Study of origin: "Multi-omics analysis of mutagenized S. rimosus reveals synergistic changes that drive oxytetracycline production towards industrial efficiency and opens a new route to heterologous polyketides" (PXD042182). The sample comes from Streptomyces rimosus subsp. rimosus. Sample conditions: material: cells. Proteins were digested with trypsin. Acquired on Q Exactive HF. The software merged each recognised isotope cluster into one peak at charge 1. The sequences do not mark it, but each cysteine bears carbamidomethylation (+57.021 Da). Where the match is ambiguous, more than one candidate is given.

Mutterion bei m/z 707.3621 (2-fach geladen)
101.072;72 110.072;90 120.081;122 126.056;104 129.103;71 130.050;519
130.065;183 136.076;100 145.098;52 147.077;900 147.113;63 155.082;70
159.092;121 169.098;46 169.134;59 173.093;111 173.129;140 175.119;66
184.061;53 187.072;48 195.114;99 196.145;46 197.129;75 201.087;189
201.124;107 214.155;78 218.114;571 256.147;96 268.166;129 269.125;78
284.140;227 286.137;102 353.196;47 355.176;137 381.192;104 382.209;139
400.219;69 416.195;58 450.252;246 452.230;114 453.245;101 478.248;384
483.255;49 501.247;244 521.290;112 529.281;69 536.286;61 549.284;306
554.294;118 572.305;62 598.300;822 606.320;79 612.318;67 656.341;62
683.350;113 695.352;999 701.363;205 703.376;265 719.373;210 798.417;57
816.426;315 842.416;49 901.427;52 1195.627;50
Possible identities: {"ATLGGATFPPPWAQ": 0.99}
Chemical formula: C67H96N16O18; Calculated mass: 1412.7089 Da; Matched intensity: 73%; Backbone bonds with an ion: 8 of 13; Protein: Cupin domain protein (SRIMR7_40195, A0ABY3ZIZ9); Position in protein: 111-124; Species: Streptomyces rimosus
Interpreted peaks: 147.08 y1, 218.11 y2, 501.25 y4, 598.30 y5, 695.35 y6, 842.42 y7, 173.09 b2, 400.22 b5, 572.31 b7, 719.37 b8, 816.43 b9, 130.05 y1-NH3, 201.09 y2-NH3, 155.08 b2-H2O, 268.17 b3-H2O, 382.21 b5-H2O, 453.25 b6-H2O, 554.29 b7-H2O, 701.36 b8-H2O, 798.42 b9-H2O, 145.10 a2, 195.11 internal-PP, 256.15 internal-PW-CO, 284.14 internal-PW, 355.18 internal-PWA, 381.19 internal-PPW, 452.23 internal-PPWA, 478.25 internal-PPPW, 549.28 internal-PPPWA, 101.07 imm. Q, 120.08 imm. F, 159.09 imm. W